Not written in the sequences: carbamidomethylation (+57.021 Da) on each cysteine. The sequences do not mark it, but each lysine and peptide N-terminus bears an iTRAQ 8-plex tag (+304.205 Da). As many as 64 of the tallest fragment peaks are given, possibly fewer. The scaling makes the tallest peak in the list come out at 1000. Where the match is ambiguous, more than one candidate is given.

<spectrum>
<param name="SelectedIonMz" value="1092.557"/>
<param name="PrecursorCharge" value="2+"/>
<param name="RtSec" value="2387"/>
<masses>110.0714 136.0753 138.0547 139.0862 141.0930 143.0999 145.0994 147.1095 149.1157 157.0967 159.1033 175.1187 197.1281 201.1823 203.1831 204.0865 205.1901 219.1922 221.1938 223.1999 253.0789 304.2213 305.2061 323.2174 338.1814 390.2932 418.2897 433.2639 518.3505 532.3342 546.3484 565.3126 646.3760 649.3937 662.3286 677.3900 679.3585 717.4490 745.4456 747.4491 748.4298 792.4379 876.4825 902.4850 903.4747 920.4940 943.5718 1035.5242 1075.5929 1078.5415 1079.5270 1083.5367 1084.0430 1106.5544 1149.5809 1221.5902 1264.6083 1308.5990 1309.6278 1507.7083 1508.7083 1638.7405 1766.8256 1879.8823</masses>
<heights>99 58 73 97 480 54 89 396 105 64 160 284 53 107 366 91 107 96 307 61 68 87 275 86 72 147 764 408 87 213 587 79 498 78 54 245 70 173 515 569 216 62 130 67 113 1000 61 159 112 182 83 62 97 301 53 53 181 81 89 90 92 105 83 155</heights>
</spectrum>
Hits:
1. LQMAQSDAN(+0.98)QINNLYR 0.99
Mods: deamidation on N9 | Molecular formula: C85[13C]7H150N27[15N]O31S | Cleavages seen: 14 of 15 | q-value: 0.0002 | Precursor neutral mass: 2183.099 Da | Residues whose order the peaks leave open: N13-L14
Fragment matches: {"y1": 175.1187, "y2": 338.1814, "y4": 565.3126, "y5": 679.3585, "y6": 792.4379, "y7": 920.4940, "y8": 1035.5242, "y9": 1106.5544, "y10": 1221.5902, "y11": 1308.5990, "y13": 1507.7083, "y14": 1638.7405, "y15": 1766.8256, "b1": 418.2897, "b2": 546.3484, "b3": 677.3900, "b4": 748.4298, "b5": 876.4825, "b7": 1078.5415, "b8": 1149.5809, "b9": 1264.6083, "y5-NH3": 662.3286, "y7-NH3": 903.4747, "a2": 518.3505, "a3": 649.3937, "parent-H2O++": 1083.5367, "parent-NH3++": 1084.0430, "imm Y": 136.0753, "y13 M+1": 1508.7083}

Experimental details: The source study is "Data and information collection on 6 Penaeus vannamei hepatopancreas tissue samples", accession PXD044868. Sample organism: Penaeus vannamei. Experimental condition: material: hepatopancreas; treatment: white spot syndrome virus infection; time: 12 h post infection. Proteolysis: trypsin. Instrument for these spectra: Q Exactive HF.